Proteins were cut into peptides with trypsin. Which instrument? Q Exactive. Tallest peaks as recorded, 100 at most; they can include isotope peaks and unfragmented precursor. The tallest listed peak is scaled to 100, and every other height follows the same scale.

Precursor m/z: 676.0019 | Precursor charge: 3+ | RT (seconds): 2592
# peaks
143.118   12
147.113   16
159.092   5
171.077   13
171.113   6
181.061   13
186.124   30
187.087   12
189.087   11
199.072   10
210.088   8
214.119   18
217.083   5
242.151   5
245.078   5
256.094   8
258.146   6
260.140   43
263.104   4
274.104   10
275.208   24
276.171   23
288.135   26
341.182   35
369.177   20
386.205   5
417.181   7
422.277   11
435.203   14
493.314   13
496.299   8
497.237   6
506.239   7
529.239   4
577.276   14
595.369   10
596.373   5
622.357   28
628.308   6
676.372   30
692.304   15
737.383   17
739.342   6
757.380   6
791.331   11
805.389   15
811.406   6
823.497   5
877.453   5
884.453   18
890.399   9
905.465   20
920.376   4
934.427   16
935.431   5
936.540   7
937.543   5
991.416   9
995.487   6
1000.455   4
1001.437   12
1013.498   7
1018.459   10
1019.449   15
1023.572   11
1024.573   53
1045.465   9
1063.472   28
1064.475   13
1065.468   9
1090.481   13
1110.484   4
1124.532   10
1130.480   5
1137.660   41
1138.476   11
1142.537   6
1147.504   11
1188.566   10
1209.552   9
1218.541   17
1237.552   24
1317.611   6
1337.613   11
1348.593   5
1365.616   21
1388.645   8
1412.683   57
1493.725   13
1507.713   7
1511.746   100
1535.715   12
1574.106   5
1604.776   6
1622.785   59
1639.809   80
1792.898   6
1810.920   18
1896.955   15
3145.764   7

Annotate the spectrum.
y1 +K 147.113, y2 +K 275.208, y3 +F 422.277, y4 +A 493.314, y5 +E 622.357, y6 +D 737.383, y11 1412.683, y12 +V 1511.746, y13 +Q 1639.809, y15^2+ +GL 905.465, y16 +S 1896.955, b2 +ES 217.083, b3 +G 274.104, b8 884.453, b9 +E 1013.498, b10 +E 1142.537, y13-NH3 1622.785, y13-H2O^2+ 811.406, y15-NH3 1792.898, b2-H2O 199.072, b3-H2O 256.094, b4-H2O 369.177, b5-H2O 497.237, b9-H2O 995.487, b10-H2O 1124.532, a2 189.087, int GL-CO 143.118, int GL 171.113, int VN-CO 186.124, int VN 214.119, int LQ 242.151, int DE 245.078, int SGL 258.146, int FD 263.104, int FK 276.171, int SGLQ 386.205, int NREE 529.239

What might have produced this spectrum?
ESGLQVNREEFDEAFKK
Probability: 0.99
Lower-ranked matches: none close
Looks chimeric with: TWEELDAAC[+57.0215]QK/2 at m/z 675.80, with b2 288.135, b3 417.181, y3 435.203, y4 506.239, y5 577.276, y6 692.304, y7 805.389, y8 934.427, y9 1063.472